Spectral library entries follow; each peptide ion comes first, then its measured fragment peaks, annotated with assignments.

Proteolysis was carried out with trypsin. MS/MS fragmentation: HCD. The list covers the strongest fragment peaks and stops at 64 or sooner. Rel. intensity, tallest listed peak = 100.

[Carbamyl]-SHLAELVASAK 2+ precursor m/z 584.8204
101.071 10
104.053 6
110.071 100 H immonium
120.081 17
129.102 33 y(1)-H2O
130.086 17 y(1)-NH3
136.076 19
143.118 11 VA-CO internal
147.113 22 y(1)
156.077 8
157.134 8 LA-CO internal
159.092 4
171.113 7 VA internal
173.129 29
175.119 22
181.108 5
183.113 4
185.129 6 LA internal
185.165 17
187.145 6
197.104 10
199.107 4
200.140 10 y(2)-H2O
201.124 13 y(2)-NH3
209.103 9
218.150 10 y(2)
223.083 7
223.155 6 HL-CO internal
225.099 25
227.276 15
229.118 5
232.141 5
250.094 22 b(2)-H2O
251.078 6
251.151 10 HL internal
268.104 47 b(2)
305.182 17 y(3)
314.173 11 LAE internal
338.183 7
376.219 19 y(4)
381.189 14 b(3)
413.240 7 AELV internal
452.226 7 b(4)
475.288 6 y(5)
516.313 5
519.801 12 y(10)++
524.284 7
563.317 5
581.269 17 b(5)
588.374 8 y(6)
672.358 7
683.349 8
683.417 4
694.353 14 b(6)
716.432 6
717.421 12 y(7)
750.420 5
754.382 5
768.353 6
788.453 41 y(8)
792.309 5
846.476 4
901.538 28 y(9)
968.470 20
Assignment confidence: very likely

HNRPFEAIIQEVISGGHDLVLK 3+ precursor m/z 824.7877
101.071 18 Q immonium
102.055 8 E immonium
110.071 48 H immonium
120.081 22 F immonium
129.102 23 y(1)-H2O
130.065 7
130.086 14 y(1)-NH3
136.076 22
147.113 27 y(1)
159.092 11
175.119 8
185.165 8
201.124 12 IS internal
223.156 8
242.150 13 IQ internal
244.166 9
251.151 7
258.109 15 QE internal
260.197 15 y(2)
357.177 10 QEV internal
371.193 9 IQE internal
391.191 8 b(6)++
408.211 7 b(3)
426.710 64 b(7)++
454.168 9
463.260 10 y(9)++
469.254 26
472.350 7 y(4)
483.252 76 b(8)++
539.794 39 b(9)++
548.308 10
567.253 18
579.289 9
587.377 7 y(5)
603.823 55 b(10)++
654.347 10
659.832 11 b(11)-NH3++
666.321 25
668.344 100 b(11)++
680.336 10
703.881 8
717.879 26 b(12)++
779.406 27
781.375 9 b(6)
781.458 8 y(7)
838.479 27 y(8)
852.411 34 b(7)
878.474 7
892.491 7
925.511 64 y(9)
937.502 18 a(8)
965.497 62 b(8)
1001.002 13 b(18)++
1038.596 53 y(10)
1050.585 18 a(9)
1057.547 9 b(19)++
1078.581 44 b(9)
1137.664 23 y(11)
1206.641 10 b(10)
1266.708 18 y(12)
1335.684 16 b(11)
1377.744 9 y(13)-NH3
1394.768 9 y(13)
1434.751 7 b(12)
Assignment confidence: near certain

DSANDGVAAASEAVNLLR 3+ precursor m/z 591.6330
101.071 13
102.055 42 E immonium
104.053 32
110.071 100
115.087 12
120.081 85
129.102 40
130.086 11
136.076 65
143.082 13
143.118 26
147.113 33
156.077 13
158.092 12 y(1)-NH3
159.092 15
169.133 11
175.071 18 a(2)
175.119 54 y(1)
183.113 12
183.149 19
184.072 14
185.056 26 b(2)-H2O
185.165 47
201.124 15
202.082 19
203.066 18 b(2)
211.144 13
213.160 33
217.083 19
227.271 25
228.134 13 GVA internal
229.118 12
230.077 42
244.166 14
256.093 14 b(3)-H2O
270.109 11
282.181 15
285.134 15
287.098 11 NDG internal
288.203 13 y(2)
322.103 20
324.146 19
346.155 20
349.172 12
379.125 74
434.186 44
462.251 18
471.214 25
515.330 51 y(4)
517.755 11
573.284 52
614.399 52 y(5)
620.263 14
685.435 85 y(6)
730.297 14 b(8)
769.347 14
787.359 19
814.476 29 y(7)
900.440 25
901.515 53 y(8)
953.399 11
972.548 24 y(9)
1043.585 16 y(10)
1114.627 13 y(11)
Assignment confidence: near certain

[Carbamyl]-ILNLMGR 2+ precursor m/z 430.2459
104.053 3 M immonium
110.071 1
112.087 2 R-NH3 immonium
115.087 1
120.081 3
129.102 100 a(1)
156.077 3
157.097 34 b(1)
158.093 4 y(1)-NH3
172.108 1
173.129 1
175.119 9 y(1)
183.113 1
199.181 11
200.139 5 LN-CO internal
201.123 1
211.108 2
215.114 5 y(2)-NH3
217.137 1
225.160 5
227.176 4
227.276 5
228.134 13 LN internal
232.141 11 y(2)
257.626 1
270.182 5 b(2)
278.631 1
296.197 2
341.218 6 LNL internal
346.155 6 y(3)-NH3
359.175 2 NLM internal
363.181 17 y(3)
379.234 2
384.224 2 b(3)
459.239 2 y(4)-NH3
476.265 18 y(4)
486.251 1
556.255 1
572.298 1
573.281 14 y(5)-NH3
590.308 62 y(5)
601.277 5
686.366 11 y(6)-NH3
703.392 61 y(6)
714.361 4
Assignment confidence: very likely